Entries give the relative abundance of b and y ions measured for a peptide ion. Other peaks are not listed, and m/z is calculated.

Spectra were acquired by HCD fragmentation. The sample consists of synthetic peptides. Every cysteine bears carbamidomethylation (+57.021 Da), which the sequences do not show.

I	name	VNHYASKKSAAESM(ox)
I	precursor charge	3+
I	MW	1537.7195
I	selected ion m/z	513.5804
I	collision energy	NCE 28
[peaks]
166.05|16.00 = y1
214.12|1.00 = b2
253.09|7.00 = y2
351.18|3.00 = b3
514.24|100.00 = b4
579.31|2.00 = b11 2+
594.78|1.00 = y11 2+
643.83|10.00 = b12 2+
663.31|4.00 = y12 2+
687.34|9.00 = b13 2+
720.33|3.00 = y13 2+

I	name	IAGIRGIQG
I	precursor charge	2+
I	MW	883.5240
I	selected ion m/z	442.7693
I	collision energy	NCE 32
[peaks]
185.13|18.01 = b2
204.10|5.00 = y2
242.15|4.00 = b3
511.34|2.00 = b5
530.30|6.00 = y5
568.36|8.00 = b6
643.39|4.00 = y6
681.44|13.00 = b7
700.41|100.00 = y7
771.45|99.02 = y8

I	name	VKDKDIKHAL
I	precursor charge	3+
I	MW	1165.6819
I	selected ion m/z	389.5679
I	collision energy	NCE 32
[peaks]
132.10|85.01 = y1
203.14|41.99 = y2
228.17|15.00 = b2
291.19|75.00 = y5 2+
293.66|5.00 = b5 2+
340.20|85.99 = y3
343.20|12.00 = b3
348.71|4.00 = y6 2+
350.21|8.00 = b6 2+
412.75|18.99 = y7 2+
468.29|77.00 = y4
470.27|40.99 = y8 2+
471.29|8.00 = b4
482.78|8.00 = b8 2+
518.30|11.00 = b9 2+
534.31|100.00 = y9 2+
581.38|17.00 = y5
586.32|34.01 = b5
696.40|33.01 = y6
699.40|13.00 = b6
824.50|18.99 = y7
939.53|17.00 = y8

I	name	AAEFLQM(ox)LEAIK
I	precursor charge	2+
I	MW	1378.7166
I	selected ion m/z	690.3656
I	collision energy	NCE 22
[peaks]
143.08|33.01 = b2
147.11|87.01 = y1
260.20|20.00 = y2
272.12|52.98 = b3
331.23|42.99 = y3
419.19|37.99 = b4
424.73|6.00 = y7 2+
460.28|29.00 = y4
481.27|9.00 = y8 2+
532.28|41.99 = b5
554.81|38.99 = y9 2+
573.36|18.01 = y5
619.33|50.98 = y10 2+
654.85|10.00 = y11 2+
660.34|13.00 = b6
720.40|36.01 = y6
807.37|10.00 = b7
848.45|100.00 = y7
920.45|15.00 = b8
961.54|64.01 = y8
1049.50|20.00 = b9
1108.61|50.98 = y9
1120.53|22.00 = b10
1233.62|40.99 = b11
1237.65|9.00 = y10

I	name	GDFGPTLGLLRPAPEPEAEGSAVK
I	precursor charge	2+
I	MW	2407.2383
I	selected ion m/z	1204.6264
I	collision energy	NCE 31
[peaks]
147.11|32.01 = y1
246.18|40.99 = y2
317.22|30.00 = y3
320.12|6.00 = b3
377.15|10.00 = b4
404.25|21.00 = y4
461.27|66.02 = y5
474.20|3.00 = b5
575.25|9.00 = b6
590.31|26.00 = y6
661.35|37.99 = y7
688.33|18.01 = b7
745.35|6.00 = b8
761.41|2.00 = b15 2+
790.39|3.00 = y8
858.44|10.00 = b9
860.97|8.00 = y17 2+
874.45|3.00 = b17 2+
887.45|66.02 = y9
909.97|6.00 = b18 2+
917.51|8.00 = y18 2+
971.52|4.00 = b10
974.49|5.00 = b19 2+
1003.00|5.00 = b20 2+
1016.56|24.00 = y20 2+
1045.07|23.00 = y21 2+
1046.52|7.00 = b21 2+
1082.04|6.00 = b22 2+
1113.54|22.00 = y11
1118.60|100.00 = y22 2+
1127.62|46.00 = b11
1176.12|2.00 = y23 2+
1184.58|5.00 = y12
1224.67|2.00 = b12
1281.63|30.00 = y13
1295.71|25.00 = b13
1392.76|3.00 = b14
1437.73|10.00 = y14
1521.81|49.00 = b15
1550.82|12.00 = y15
1663.90|3.00 = y16
1720.92|24.00 = y17
1747.90|12.00 = b17
1818.94|7.00 = b18
1834.01|5.00 = y18
1947.98|11.00 = b19

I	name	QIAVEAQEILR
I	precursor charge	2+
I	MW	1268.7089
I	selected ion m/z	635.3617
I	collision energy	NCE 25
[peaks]
175.12|8.00 = y1
242.15|28.00 = b2
288.20|9.00 = y2
313.19|18.01 = b3
401.29|7.00 = y3
412.26|7.00 = b4
429.74|2.00 = y7 2+
479.27|10.00 = y8 2+
514.79|4.00 = y9 2+
530.33|12.00 = y4
541.30|3.00 = b5
571.33|1.00 = y10 2+
612.34|1.00 = b6
658.39|21.00 = y5
729.43|52.98 = y6
858.47|100.00 = y7
957.54|35.01 = y8
1028.57|95.02 = y9
1141.66|3.00 = y10

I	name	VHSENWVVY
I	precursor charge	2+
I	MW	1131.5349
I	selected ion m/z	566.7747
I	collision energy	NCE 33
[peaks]
182.08|52.98 = y1
237.13|16.00 = b2
281.15|30.00 = y2
324.17|5.00 = b3
377.17|7.00 = b6 2+
426.70|1.00 = b7 2+
453.21|6.00 = b4
567.25|28.00 = b5
753.33|100.00 = b6
852.40|41.99 = b7
951.47|6.00 = b8

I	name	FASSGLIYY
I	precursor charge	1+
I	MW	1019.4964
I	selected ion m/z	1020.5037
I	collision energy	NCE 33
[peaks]
182.08|2.00 = y1
219.11|20.00 = b2
306.14|17.00 = b3
345.14|23.00 = y2
393.18|5.00 = b4
450.20|37.01 = b5
563.28|100.00 = b6
571.31|4.00 = y4
676.37|26.00 = b7
839.43|5.00 = b8

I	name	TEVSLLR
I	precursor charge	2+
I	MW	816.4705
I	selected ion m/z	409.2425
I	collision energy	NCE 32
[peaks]
175.12|18.01 = y1
231.10|43.99 = b2
288.20|8.00 = y2
401.29|8.00 = y3
488.32|60.99 = y4
587.39|100.00 = y5
716.43|16.00 = y6

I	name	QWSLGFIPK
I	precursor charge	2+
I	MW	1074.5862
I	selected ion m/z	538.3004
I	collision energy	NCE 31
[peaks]
147.11|7.00 = y1
244.17|100.00 = y2
315.15|4.00 = b2
357.25|9.00 = y3
402.18|1.00 = b3
504.32|2.00 = y4
561.34|32.01 = y5
674.42|9.00 = y6
761.46|31.01 = y7
929.49|1.00 = b8
947.53|3.00 = y8

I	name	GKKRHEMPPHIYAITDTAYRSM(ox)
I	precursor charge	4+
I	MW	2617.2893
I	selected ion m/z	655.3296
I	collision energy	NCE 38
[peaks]
166.05|30.00 = y1
186.12|6.00 = b2
253.09|4.00 = y2
368.71|3.00 = b6 2+
400.21|24.00 = b10 3+
409.19|8.00 = y3
434.23|7.00 = b7 2+
437.91|12.00 = b11 3+
482.76|15.00 = b8 2+
492.26|13.00 = b12 3+
515.94|9.00 = b13 3+
531.29|25.00 = b9 2+
572.25|33.01 = y4
599.82|100.00 = b10 2+
643.29|25.00 = y5
656.36|39.99 = b11 2+
736.42|4.00 = b6
737.89|21.00 = b12 2+
744.33|15.00 = y6
773.41|31.01 = b13 2+
829.95|9.00 = b14 2+
859.36|14.00 = y7
867.46|17.00 = b7
937.99|6.00 = b16 2+
960.41|14.00 = y8
1073.49|5.00 = y9

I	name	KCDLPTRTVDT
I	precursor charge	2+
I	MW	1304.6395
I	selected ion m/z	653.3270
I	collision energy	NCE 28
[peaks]
120.07|4.00 = y1
235.09|9.00 = y2
289.13|23.00 = b2
404.16|31.01 = b3
435.21|1.00 = y4
436.23|3.00 = b7 2+
486.75|7.00 = b8 2+
517.24|31.01 = b4
536.28|37.99 = b9 2+
589.28|6.00 = y10 2+
591.31|3.00 = y5
593.80|100.00 = b10 2+
614.30|2.00 = b5
692.36|5.00 = y6
715.34|1.00 = b6
789.41|99.02 = y7
871.45|2.00 = b7
902.49|34.01 = y8
1017.52|40.99 = y9
1071.56|4.00 = b9
1177.55|58.98 = y10
1186.59|2.00 = b10

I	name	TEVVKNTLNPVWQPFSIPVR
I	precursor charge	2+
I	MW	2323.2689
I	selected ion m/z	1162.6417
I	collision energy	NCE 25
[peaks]
330.17|16.66 = b3
371.24|50.00 = y3
429.23|16.66 = b4
815.48|83.35 = y7
885.50|33.33 = b8
943.54|33.33 = y8
948.53|16.66 = y16 2+
999.55|50.00 = b9
1129.62|33.33 = y9
1325.74|100.00 = y11
1439.78|50.00 = y12
1509.81|33.33 = b13
1767.95|16.66 = y15

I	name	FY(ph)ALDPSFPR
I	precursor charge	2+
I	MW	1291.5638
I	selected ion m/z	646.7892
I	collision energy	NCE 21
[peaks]
272.17|16.00 = y2
391.11|32.01 = b2
462.14|23.00 = b3
506.27|2.00 = y4
575.23|27.00 = b4
603.32|100.00 = y5
690.25|83.01 = b5
718.35|36.01 = y6
831.44|10.00 = y7
902.47|28.00 = y8
1021.41|10.00 = b8
1145.50|4.00 = y9